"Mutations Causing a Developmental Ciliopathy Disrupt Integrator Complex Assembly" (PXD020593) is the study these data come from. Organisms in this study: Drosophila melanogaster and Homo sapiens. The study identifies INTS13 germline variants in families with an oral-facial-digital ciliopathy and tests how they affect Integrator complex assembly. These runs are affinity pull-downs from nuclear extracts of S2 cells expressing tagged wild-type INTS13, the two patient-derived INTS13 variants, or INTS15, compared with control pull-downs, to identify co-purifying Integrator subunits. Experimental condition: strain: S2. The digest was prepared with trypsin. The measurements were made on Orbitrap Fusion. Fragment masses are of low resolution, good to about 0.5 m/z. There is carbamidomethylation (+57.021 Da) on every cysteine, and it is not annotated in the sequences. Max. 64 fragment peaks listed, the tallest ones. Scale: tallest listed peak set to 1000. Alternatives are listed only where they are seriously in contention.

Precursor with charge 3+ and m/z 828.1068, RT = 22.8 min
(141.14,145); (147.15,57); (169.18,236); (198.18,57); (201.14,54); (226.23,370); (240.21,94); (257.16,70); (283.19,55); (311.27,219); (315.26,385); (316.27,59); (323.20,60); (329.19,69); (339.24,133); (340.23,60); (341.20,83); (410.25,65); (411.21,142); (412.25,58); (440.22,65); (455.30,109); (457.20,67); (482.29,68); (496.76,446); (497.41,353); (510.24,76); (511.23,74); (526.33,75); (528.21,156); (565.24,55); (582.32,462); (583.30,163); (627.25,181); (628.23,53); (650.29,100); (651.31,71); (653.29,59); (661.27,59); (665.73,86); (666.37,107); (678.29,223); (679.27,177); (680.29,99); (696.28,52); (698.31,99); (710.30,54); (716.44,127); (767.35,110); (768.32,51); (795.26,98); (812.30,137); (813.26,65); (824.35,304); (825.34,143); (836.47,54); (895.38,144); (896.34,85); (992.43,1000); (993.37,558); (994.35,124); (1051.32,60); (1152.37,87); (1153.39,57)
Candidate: AEQQAVANPAATPAGLPAGGGAPGLPAK
Probability: 99%
Alternative assignments: nothing close
Theoretical neutral mass: 2481.2976 Da
Precursor error: +0.4 ppm
Backbone bonds with an ion: 18 of 27
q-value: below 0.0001
Taxon: Drosophila melanogaster
Precursor neutral mass: 2481.299 Da
Stretches of unproven order: A1-Q3, P13-L16, P23-L25, P26-A27
Fragment matches:
mz,ion
147.15,y1
315.26,y3
582.32,y6
653.29,y7
710.30,y8
767.35,y9
824.35,y10
895.38,y11
992.43,y12
496.76,y12++
666.37,y16++
716.44,y17++
329.19,b3
457.20,b4
528.21,b5
627.25,b6
698.31,b7
812.30,b8
455.30,b9++
1051.32,b11
1152.37,b12
410.25,y4-H2O
411.21,y4-NH3
565.24,y6-NH3
510.24,b5-H2O
795.26,b8-NH3
583.30,y6 isotope
628.23,b6 isotope
768.32,y9 isotope
813.26,b8 isotope
825.34,y10 isotope
896.34,y11 isotope
993.37,y12 isotope
1153.39,b12 isotope